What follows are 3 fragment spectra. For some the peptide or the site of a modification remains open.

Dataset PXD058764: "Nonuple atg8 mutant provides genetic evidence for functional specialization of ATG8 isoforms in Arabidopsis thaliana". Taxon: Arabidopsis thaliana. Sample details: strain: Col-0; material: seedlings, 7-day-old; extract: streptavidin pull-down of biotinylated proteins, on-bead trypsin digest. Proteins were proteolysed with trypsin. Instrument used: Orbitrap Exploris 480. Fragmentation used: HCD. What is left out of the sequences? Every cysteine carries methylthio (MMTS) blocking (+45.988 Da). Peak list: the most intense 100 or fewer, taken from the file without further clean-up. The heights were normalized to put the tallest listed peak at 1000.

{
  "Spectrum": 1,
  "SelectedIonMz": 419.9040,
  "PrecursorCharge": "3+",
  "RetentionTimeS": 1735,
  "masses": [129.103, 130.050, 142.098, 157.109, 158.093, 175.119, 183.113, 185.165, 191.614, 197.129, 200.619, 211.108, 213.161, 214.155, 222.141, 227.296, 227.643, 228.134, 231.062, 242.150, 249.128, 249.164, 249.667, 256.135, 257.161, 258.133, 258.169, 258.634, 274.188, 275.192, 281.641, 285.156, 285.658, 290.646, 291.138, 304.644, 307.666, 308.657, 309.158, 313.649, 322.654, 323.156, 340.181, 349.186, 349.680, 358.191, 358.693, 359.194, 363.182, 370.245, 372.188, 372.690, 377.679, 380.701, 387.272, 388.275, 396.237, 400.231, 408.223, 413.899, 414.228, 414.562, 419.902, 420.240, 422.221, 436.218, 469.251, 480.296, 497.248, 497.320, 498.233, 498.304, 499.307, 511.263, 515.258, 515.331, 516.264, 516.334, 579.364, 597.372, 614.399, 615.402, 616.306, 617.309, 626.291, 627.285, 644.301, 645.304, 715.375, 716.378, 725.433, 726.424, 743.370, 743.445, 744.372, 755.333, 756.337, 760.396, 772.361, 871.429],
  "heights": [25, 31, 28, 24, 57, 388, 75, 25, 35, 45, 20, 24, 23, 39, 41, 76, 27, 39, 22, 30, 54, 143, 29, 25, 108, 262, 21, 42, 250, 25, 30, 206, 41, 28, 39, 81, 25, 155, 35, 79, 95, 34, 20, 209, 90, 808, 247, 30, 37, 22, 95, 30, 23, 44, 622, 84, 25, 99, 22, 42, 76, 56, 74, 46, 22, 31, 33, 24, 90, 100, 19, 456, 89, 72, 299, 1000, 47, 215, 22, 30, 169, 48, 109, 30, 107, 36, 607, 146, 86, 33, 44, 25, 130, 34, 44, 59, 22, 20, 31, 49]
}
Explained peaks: nothing assigned
Peptide call: unidentified

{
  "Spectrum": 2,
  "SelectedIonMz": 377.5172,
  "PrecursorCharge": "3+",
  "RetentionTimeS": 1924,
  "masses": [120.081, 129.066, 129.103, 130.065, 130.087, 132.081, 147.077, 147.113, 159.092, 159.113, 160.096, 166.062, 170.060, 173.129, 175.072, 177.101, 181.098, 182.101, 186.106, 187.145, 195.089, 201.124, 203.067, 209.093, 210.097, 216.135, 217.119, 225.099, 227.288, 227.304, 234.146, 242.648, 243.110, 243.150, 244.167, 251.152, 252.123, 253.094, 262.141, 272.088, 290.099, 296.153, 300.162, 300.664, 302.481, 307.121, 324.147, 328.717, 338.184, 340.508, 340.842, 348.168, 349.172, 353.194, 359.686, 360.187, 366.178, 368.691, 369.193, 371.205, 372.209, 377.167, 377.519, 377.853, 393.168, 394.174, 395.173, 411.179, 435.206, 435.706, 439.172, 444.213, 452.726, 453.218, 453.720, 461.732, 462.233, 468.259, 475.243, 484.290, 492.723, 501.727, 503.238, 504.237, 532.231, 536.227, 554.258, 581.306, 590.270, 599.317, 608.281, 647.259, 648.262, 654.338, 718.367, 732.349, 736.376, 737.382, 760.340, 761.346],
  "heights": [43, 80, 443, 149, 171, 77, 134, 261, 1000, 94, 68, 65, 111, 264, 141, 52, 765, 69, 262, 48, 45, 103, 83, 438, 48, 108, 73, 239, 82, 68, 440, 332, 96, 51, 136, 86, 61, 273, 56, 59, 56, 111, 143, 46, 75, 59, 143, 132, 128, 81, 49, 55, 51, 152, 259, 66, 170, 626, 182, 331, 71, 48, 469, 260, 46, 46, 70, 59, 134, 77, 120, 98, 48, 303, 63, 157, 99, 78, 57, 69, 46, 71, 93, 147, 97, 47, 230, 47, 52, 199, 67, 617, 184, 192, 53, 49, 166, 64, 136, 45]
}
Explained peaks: 147.113 (y1); 234.146 (y2); 371.205 (y3); 186.106 (y3++); 484.290 (y4); 242.648 (y4++); 599.317 (y5); 300.162 (y5++); 736.376 (y6); 368.691 (y6++); 461.732 (y7++); 340.508 (y8+++); 209.093 (b2); 395.173 (b3); 532.231 (b4); 647.259 (b5); 760.340 (b6); 492.723 (b8++); 129.103 (y1-H2O); 130.087 (y1-NH3); 216.135 (y2-H2O); 217.119 (y2-NH3); 353.194 (y3-H2O); 177.101 (y3-H2O++); 581.306 (y5-H2O); 718.367 (y6-H2O); 359.686 (y6-H2O++); 452.726 (y7-H2O++); 453.218 (y7-NH3++); 181.098 (a2); 504.237 (a4); 732.349 (a6); 377.519 (precursor+++); 225.099 (internal HS); 251.152 (internal LH); 253.094 (internal HD); 296.153 (internal WH-CO); 324.147 (internal WH); 338.184 (internal LHS); 366.178 (internal HDL); 439.172 (internal WHD); 503.238 (internal HDLH); 536.227 (internal PWHD); 159.092 (immonium W); 160.096 (immonium W M+1); 182.101 (a2 M+1); 210.097 (b2 M+1); 243.150 (y4++ M+1); 300.664 (y5++ M+1); 340.842 (y8+++ M+1); 360.187 (y6-H2O++ M+1); 369.193 (y6++ M+1); 372.209 (y3 M+1); 377.853 (precursor+++ M+1); 453.720 (y7-NH3++ M+1); 462.233 (y7++ M+1); 648.262 (b5 M+1); 737.382 (y6 M+1); 761.346 (b6 M+1)
Peptide call: (-18.01)-EPWHDLHSK (75%); alternatively something else (25%)

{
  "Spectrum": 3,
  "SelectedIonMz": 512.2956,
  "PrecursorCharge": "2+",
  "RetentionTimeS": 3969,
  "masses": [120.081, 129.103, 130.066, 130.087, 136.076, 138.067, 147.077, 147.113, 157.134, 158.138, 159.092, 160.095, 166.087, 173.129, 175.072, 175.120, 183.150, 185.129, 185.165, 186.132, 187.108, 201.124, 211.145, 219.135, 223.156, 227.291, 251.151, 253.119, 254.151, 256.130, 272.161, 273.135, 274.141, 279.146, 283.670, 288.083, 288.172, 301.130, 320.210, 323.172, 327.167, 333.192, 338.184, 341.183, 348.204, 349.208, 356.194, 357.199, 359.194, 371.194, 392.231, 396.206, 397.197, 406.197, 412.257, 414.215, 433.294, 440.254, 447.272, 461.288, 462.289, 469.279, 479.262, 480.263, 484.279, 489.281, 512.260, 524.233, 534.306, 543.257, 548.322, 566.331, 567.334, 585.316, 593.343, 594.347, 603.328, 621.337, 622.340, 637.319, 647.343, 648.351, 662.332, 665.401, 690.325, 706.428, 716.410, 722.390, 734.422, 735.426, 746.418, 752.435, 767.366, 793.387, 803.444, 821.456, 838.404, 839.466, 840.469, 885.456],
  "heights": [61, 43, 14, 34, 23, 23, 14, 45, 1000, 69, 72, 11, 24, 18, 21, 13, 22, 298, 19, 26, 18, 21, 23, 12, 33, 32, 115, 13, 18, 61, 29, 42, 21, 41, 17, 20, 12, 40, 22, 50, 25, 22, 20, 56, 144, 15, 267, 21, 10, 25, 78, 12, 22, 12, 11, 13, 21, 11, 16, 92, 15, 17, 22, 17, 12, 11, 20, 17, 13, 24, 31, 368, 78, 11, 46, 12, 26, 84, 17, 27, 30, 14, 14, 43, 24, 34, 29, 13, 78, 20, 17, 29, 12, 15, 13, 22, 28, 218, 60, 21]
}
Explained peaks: 219.135 (y2); 356.194 (y3); 469.279 (y4); 566.331 (y5); 283.670 (y5++); 665.401 (y6); 752.435 (y7); 839.466 (y8); 185.129 (b2); 272.161 (b3); 359.194 (b4); 201.124 (y2-H2O); 338.184 (y3-H2O); 548.322 (y5-H2O); 734.422 (y7-H2O); 821.456 (y8-H2O); 254.151 (b3-H2O); 341.183 (b4-H2O); 440.254 (b5-H2O); 157.134 (a2); 147.077 (internal SS-CO); 175.072 (internal SS); 183.150 (internal PI-CO); 187.108 (internal SV); 211.145 (internal PI); 223.156 (internal IH-CO); 251.151 (internal IH); 256.130 (internal SSV-H2O); 274.141 (internal SSV); 348.204 (internal PIH); 371.194 (internal SSVP); 447.272 (internal VPIH); 461.288 (internal PIHL); 158.138 (a2 M+1); 186.132 (b2 M+1); 349.208 (internal PIH M+1); 357.199 (y3 M+1); 462.289 (internal PIHL M+1); 567.334 (y5 M+1); 735.426 (y7-H2O M+1); 840.469 (y8 M+1)
Peptide call: AISSVPIHLS (99%)
Modified residues: none
Monoisotopic mass: 1022.5760 Da
Precursor mass error: +0.6 ppm
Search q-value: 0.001
Specificity: one end was not made by the enzyme
Residues whose order the peaks leave open: A1-I2, L9-S10